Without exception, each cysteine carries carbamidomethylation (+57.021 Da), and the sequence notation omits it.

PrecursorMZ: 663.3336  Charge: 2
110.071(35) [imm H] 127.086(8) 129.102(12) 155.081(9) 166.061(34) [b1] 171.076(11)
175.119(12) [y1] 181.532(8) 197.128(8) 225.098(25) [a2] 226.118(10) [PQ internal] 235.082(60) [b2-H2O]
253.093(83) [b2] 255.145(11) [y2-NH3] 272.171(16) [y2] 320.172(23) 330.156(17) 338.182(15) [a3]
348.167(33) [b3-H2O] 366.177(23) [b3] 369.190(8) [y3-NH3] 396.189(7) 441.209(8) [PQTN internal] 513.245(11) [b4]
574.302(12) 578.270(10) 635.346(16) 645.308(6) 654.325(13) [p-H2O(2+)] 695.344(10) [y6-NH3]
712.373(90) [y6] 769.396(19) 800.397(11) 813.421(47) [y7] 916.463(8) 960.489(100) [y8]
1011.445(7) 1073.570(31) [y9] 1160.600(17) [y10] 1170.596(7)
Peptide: [Formyl]-HSIFTPQTNPR (prob. 90%)
Modified residues: formylation on the N-terminus | Molecular formula: C58H88N18O18 | Monoisotopic mass: 1324.6524 Da | Precursor mass error: +0.2 ppm | Explained intensity: 78% | Bonds covered: 7 of 10 | Species: Mus musculus | Residues whose order the peaks leave open: P6-N9

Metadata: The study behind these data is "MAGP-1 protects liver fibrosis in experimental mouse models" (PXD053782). Sampled organism(s): Mus musculus. The protein sample was treated with trypsin for digestion. The spectra come from LTQ Orbitrap Elite, and fragmentation was by HCD.